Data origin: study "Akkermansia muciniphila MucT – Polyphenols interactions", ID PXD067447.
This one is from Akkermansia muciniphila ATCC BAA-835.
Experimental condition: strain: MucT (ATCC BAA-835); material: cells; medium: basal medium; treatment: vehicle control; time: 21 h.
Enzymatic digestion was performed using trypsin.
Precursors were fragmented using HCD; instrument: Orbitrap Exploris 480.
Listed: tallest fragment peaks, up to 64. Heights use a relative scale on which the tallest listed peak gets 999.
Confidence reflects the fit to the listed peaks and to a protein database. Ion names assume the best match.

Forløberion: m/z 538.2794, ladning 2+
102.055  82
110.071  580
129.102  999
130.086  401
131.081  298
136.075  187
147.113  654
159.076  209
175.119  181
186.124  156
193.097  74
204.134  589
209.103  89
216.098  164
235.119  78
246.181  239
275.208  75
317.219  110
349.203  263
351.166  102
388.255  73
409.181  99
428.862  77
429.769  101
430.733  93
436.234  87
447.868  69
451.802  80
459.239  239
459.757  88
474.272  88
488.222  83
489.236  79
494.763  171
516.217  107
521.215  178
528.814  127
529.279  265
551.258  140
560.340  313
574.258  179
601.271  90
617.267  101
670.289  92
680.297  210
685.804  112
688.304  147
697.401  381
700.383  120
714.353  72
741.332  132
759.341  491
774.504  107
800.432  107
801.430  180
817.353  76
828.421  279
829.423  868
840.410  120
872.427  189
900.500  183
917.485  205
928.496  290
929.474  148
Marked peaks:
147.113 y1 +K
204.134 y2 +G
317.219 y3 +I
388.255 y4 +A
560.340 y6 +TA
697.401 y7 +H
349.203 y7 2+
430.733 y8 2+ +Y
917.485 y9 +G
494.763 y10 2+ +A
159.076 b2 +SA
216.098 b3 +G
516.217 b5 +YH
617.267 b6 +T
688.304 b7 +A
759.341 b8 +A
872.427 b9 +I
129.102 y1-H2O
130.086 y1-NH3
186.124 y2-H2O
670.289 b7-H2O
741.332 b8-H2O
131.081 a2
488.222 a5
529.279 prec-H2O 2+
110.071 Imm-H
136.075 Imm-Y
Putative IDs:
  SAGYHTAAIGK (0.99)
Formula: C47H74N14O15
Theoretical neutral mass: 1074.5458 Da
Backbone bonds with an ion: 10 of 10
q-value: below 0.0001
Source protein: Sulfatase (Amuc_0953, B2UQQ0)
Location: 605-615
Order not shown by the fragments: none